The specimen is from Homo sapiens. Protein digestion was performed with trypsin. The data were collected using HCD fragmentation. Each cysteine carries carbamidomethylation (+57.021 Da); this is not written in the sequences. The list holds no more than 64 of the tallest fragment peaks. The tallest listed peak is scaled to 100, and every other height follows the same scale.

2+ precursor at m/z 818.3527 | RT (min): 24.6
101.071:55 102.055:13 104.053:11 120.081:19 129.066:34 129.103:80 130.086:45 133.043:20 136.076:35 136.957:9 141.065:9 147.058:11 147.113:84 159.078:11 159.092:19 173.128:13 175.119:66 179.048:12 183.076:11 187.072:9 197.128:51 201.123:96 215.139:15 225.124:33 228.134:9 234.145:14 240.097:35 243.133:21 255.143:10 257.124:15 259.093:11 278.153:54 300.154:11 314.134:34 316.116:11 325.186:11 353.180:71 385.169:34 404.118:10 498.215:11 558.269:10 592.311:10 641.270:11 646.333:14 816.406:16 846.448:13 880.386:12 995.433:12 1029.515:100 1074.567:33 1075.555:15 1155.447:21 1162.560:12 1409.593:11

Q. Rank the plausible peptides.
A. [-17.0265]-QLQQCDCQNSLMK (very high, 99%)

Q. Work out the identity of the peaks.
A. y(1) = 147.113; y(2) = 278.153; y(5) = 592.311; y(7) = 880.386; y(8) = 995.433; y(8)^2 = 498.215; y(9) = 1155.447; b(2) = 225.124; b(3) = 353.180; b(5) = 641.270; y(1)-18 = 129.103; y(1)-17 = 130.086; a(2) = 197.128; a(3) = 325.186; Imm-Q = 101.071; Imm-M = 104.053; Imm-C(cam) = 133.043

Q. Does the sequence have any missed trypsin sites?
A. No site was missed.

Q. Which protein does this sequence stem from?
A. Dedicator of cytokinesis protein 10 (DOCK10, Q96BY6), residues 1504 to 1516.

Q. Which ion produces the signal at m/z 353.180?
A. m/z 353.180 is assigned as b(3), that is, the first 3 residues (QLQ), charge 1+.

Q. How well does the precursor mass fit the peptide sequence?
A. Error in ppm: +3.5 (calculated m/z 818.3498).